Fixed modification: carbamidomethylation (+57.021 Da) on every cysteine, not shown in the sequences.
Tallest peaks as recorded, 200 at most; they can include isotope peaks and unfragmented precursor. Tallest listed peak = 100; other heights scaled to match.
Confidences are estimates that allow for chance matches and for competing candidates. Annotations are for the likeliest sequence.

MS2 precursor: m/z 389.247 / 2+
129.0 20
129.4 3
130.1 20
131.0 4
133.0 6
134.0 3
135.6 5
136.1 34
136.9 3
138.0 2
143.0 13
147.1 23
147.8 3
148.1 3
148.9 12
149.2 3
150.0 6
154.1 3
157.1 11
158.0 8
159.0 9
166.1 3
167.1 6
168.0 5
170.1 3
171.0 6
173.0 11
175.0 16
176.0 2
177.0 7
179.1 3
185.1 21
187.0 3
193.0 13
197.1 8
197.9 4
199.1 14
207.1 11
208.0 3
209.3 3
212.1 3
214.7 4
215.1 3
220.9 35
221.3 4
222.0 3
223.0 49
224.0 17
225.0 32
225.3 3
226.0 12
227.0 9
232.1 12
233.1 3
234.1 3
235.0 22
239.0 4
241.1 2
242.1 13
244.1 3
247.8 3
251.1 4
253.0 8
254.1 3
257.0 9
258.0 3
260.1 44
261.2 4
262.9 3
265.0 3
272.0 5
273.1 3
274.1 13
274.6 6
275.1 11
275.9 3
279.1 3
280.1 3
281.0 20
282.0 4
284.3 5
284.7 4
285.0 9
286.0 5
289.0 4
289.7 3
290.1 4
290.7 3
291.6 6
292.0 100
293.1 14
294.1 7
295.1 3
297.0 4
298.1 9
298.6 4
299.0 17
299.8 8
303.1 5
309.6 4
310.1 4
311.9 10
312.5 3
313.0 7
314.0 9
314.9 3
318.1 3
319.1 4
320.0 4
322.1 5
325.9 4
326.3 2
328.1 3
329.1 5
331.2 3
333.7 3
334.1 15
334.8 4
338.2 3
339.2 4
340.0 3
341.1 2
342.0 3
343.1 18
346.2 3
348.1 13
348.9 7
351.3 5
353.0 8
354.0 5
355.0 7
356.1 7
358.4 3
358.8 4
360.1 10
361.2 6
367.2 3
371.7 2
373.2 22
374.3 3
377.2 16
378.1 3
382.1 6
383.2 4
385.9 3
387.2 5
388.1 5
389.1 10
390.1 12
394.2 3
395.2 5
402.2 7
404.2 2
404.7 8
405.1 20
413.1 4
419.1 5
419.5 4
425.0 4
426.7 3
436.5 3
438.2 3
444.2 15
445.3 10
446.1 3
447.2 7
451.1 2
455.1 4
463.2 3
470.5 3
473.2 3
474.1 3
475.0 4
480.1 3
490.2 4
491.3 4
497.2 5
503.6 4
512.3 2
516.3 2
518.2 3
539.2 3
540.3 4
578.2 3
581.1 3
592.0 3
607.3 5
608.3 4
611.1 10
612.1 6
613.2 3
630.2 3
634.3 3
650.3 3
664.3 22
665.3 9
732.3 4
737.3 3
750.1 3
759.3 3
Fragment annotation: 147.1 = y1 +K; 260.1 = y2 +L; 373.2 = y3 +L; 444.2 = y4 +A; 223.0 = y4++; 664.3 = y6 +GY; 171.0 = b2 +LG; 334.1 = b3 +Y; 405.1 = b4 +A; 129.0 = y1-H2O; 143.0 = a2; 136.1 = imm Y; 374.3 = y3 13C; 665.3 = y6 13C
What it could be:
1. LGYALLK, high
Modified residues: none
Chemical formula: C38H64N8O9
Calculated mass: 776.4796 Da
Backbone bonds with an ion: 6 of 6
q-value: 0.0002
Neutral mass: 776.479 Da
Residues whose order the peaks leave open: none

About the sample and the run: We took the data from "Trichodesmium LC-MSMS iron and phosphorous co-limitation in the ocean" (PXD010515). The analysed material came from Trichodesmium erythraeum IMS101. Sample conditions: strain: IMS101. Enzymatic digestion was performed using trypsin. The instrument used was Orbitrap Fusion. Fragment m/z values are accurate only to about 0.5.